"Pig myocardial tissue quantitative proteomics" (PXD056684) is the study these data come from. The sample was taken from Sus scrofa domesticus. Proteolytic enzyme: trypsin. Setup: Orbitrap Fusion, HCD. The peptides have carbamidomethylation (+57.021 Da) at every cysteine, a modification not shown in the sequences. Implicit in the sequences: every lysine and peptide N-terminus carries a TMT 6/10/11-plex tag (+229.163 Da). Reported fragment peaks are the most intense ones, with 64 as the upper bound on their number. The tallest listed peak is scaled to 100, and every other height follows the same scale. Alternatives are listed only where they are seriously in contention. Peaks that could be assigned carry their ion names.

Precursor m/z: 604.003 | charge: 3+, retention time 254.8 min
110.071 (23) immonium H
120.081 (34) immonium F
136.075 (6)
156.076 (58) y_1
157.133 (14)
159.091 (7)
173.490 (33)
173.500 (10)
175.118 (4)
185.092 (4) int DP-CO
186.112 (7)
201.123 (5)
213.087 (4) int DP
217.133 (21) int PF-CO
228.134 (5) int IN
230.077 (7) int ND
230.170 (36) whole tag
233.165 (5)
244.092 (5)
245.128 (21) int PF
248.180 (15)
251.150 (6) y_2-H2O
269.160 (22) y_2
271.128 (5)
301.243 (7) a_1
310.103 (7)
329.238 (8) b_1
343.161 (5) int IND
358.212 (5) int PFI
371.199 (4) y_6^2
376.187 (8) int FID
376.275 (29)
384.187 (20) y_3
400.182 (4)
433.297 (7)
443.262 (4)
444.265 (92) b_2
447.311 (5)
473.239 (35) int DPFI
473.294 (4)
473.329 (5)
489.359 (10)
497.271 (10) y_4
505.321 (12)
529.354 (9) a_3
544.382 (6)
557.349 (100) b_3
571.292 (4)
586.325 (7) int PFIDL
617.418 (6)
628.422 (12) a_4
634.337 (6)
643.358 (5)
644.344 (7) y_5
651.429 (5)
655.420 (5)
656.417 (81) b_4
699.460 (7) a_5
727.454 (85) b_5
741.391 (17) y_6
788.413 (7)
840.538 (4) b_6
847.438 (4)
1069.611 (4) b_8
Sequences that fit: {"VDIVAINDPFIDLH": "near certain, 99%"}
Chemical formula: C81[13C]4H133N18[15N]O24
Calculated mass: 1808.9875 Da
Bonds covered: 12 of 13
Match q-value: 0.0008
Measured neutral mass: 1808.987 Da
Peptide ends: one end was not made by the enzyme
Residues whose order the peaks leave open: N7-D8